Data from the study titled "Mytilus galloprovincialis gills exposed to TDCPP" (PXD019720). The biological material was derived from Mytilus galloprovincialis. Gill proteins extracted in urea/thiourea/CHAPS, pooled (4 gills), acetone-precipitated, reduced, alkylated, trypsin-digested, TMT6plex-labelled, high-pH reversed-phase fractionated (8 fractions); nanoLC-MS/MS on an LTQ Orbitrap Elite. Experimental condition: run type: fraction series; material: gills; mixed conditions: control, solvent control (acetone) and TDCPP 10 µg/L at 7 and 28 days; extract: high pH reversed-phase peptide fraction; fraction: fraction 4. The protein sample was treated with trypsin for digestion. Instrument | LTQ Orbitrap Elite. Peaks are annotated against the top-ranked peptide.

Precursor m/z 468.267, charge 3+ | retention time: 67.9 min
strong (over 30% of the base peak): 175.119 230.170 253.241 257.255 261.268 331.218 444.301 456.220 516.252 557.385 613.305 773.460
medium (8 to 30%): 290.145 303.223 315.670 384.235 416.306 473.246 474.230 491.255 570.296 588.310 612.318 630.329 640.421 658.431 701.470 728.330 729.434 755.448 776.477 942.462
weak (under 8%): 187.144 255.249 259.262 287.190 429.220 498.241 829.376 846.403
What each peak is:
175.119 → y1
290.145 → y2
630.329 → y5
315.670 → y5^2
846.403 → y7
331.218 → b1
444.301 → b2
557.385 → b3
658.431 → b4
773.460 → b5
429.220 → y3-17
516.252 → y4-17
612.318 → y5-18
613.305 → y5-17
728.330 → y6-17
829.376 → y7-17
942.462 → y8-17
640.421 → b4-18
755.448 → b5-18
303.223 → a1
416.306 → a2
456.220 → int(DPSR)
230.170 → tag ion
Proposed sequence: [TMT6plex]-TLLTDPSRDR - very strong
Modified residues: a TMT 6/10/11-plex tag on the N-terminus; Elemental formula: C56[13C]4H104N17[15N]O20; Monoisotopic mass: 1401.7779 Da; Intensity explained: 66%; Cleavages seen: 7 of 9; Protein: Uncharacterized protein (MGAL_10B077959, A0A8B6D786); Residues: 31-40; Residues whose order the peaks leave open: P6-R8